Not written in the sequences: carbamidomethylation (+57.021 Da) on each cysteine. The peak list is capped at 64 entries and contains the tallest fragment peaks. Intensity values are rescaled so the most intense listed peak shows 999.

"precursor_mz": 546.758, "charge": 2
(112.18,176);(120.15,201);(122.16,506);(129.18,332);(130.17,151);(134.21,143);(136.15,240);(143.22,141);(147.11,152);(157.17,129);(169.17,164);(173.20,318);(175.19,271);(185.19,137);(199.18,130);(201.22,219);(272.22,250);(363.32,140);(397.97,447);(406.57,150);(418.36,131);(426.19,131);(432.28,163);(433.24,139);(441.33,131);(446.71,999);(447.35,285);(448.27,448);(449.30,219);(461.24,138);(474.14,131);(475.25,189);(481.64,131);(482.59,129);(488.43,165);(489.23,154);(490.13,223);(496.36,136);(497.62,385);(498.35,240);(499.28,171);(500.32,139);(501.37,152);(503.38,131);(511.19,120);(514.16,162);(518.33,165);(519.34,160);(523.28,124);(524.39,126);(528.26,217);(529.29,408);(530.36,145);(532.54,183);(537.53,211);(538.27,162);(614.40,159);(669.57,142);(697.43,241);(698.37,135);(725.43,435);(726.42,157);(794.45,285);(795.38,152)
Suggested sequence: LSPT[+79.9663]DNLPR (confidence 90%); EAS[+79.9663]EVKPPR (confidence 5%)
PTMs: phosphorylation on T4
Calculated mass: 1091.5012 Da
Share of listed intensity explained: 27%
Peak assignments (best match): 446.71 (y7^2), 497.62 (p-H3PO4^2), 173.20 (a2), 794.45 (y7-H3PO4), 175.19 (y1), 272.22 (y2), 697.43 (y6-H3PO4), 201.22 (b2), 614.40 (y5), 461.24 (b4-H2O), 496.36 (b5-H3PO4), 698.37 (y6-H3PO4+i), 157.17 (y1-H2O)

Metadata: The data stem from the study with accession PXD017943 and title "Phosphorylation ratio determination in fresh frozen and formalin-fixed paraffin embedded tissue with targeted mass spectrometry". The material is from Homo sapiens. Sample conditions: material: formalin-fixed paraffin-embedded brain tissue; clinical group: normal brain. MS used: Orbitrap Fusion Lumos. Low-resolution MS/MS; allow 0.5 m/z on fragment masses.